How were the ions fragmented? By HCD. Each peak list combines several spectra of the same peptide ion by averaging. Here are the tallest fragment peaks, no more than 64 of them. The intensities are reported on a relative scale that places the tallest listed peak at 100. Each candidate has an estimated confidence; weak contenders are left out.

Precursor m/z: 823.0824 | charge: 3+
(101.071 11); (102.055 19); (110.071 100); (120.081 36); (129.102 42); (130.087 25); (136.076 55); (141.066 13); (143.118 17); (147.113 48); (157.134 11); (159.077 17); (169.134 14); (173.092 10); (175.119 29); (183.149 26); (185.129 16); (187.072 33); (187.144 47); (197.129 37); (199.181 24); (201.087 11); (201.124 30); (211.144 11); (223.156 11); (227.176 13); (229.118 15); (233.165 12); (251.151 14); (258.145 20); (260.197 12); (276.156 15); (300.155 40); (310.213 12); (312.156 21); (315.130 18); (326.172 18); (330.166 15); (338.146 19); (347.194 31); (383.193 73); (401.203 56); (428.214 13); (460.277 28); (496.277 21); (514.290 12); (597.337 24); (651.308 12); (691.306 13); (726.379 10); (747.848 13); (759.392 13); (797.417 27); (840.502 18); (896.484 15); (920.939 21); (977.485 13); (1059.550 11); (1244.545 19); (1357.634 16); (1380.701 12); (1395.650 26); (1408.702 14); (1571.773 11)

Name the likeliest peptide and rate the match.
{"ADITLISGSTLGGAEYVAEHLAEK plus a sodium ion in place of a proton (+21.982 Da), site not determined": "99%"}

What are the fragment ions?
147.113 (y1) | 276.156 (y2) | 347.194 (y3) | 460.277 (y4) | 597.337 (y5) | 726.379 (y6) | 797.417 (y7) | 896.484 (y8) | 1059.550 (y9) | 1395.650 (y13) | 920.939 (y18++) | 977.485 (y19++) | 187.072 (b2) | 300.155 (b3) | 401.203 (b4) | 514.290 (b5) | 1408.702 (b15) | 1571.773 (b16) | 129.102 (y1-H2O) | 130.087 (y1-NH3) | 258.145 (y2-H2O) | 330.166 (y3-NH3) | 383.193 (b4-H2O) | 496.277 (b5-H2O) | 159.077 (a2) | 1380.701 (a15) | 157.134 (int(LA-CO)) | 173.092 (int(AE-CO)) | 185.129 (int(LA)) | 199.181 (int(LI-CO)) | 201.087 (int(AE)) | 201.124 (int(IS)) | 223.156 (int(HL-CO)) | 227.176 (int(LI)) | 229.118 (int(DI)) | 251.151 (int(HL)) | 338.146 (int(AEH)) | 102.055 (immonium E) | 110.071 (immonium H) | 136.076 (immonium Y)

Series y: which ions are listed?
y1, y2, y3, y4, y5, y6, y7, y8, y9, y13, y18 and y19.

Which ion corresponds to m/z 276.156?
The peak at m/z 276.156 comes from y2, that is, the last 2 residues (EK), charge 1+.